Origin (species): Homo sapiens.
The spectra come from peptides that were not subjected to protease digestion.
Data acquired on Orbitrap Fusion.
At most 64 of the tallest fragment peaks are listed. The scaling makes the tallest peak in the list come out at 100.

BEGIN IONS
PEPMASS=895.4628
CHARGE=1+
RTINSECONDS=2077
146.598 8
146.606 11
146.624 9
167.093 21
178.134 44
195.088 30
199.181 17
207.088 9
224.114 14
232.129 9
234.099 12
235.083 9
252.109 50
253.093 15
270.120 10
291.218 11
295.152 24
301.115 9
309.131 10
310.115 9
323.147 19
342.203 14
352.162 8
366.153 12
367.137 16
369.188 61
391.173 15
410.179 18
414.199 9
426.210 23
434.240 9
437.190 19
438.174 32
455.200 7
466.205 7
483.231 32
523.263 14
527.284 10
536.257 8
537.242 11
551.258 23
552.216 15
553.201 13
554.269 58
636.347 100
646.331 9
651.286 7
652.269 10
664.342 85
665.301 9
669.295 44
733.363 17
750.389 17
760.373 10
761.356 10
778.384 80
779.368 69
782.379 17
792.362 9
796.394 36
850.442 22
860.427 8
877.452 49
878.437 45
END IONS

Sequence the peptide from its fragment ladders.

Precursor (1+) at m/z 895.4628: neutral mass 894.456 Da.

For the y series, read from the C-terminus and start from water plus a proton (19.018):
y2 232.129: +213.111 = a mass that would fit G + R, or N + V
y3 369.188: +137.059 = H
y4 426.210: +57.022 = G
y5 483.231: +57.021 = G
y6 554.269: +71.038 = A
y7 669.295: +115.026 = D
y8 782.379: +113.084 = L/I
Taking the last y ion from MH+ leaves 113.08 = L/I

Take a proton (1.007) as the start and read the b series from the N-terminus:
b 342.203: +341.196 = an open gap
b 527.284: +185.081 = a mass that would fit A + N, or G + Q
b 664.342: +137.058 = H
b 778.384: +114.042 = N
Subtracting water and the last b ion from MH+: 99.07 = V

ILDAGGHNV is the matched peptide, and its calculated mass is 894.456 Da. These steps cannot tell L from I.

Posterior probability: 99%
Matched peaks: y2 232.129, y3 369.188, y4 426.210, y5 483.231, y6 554.269, y7 669.295, y8 782.379, b3 342.203, b6 527.284, b7 664.342, b8 778.384, y5-NH3 466.205, y6-NH3 537.242, y7-H2O 651.286, y7-NH3 652.269, b7-H2O 646.331, b8-H2O 760.373, b8-NH3 761.356, a2 199.181, a7 636.347, a8 750.389, p-H2O 877.452, p-NH3 878.437, internal GH-CO 167.093, internal GH 195.088, internal HN-CO 224.114, internal HN 252.109, internal DAGG 301.115, internal GHN 309.131, internal AGGH 323.147, internal GGHN 366.153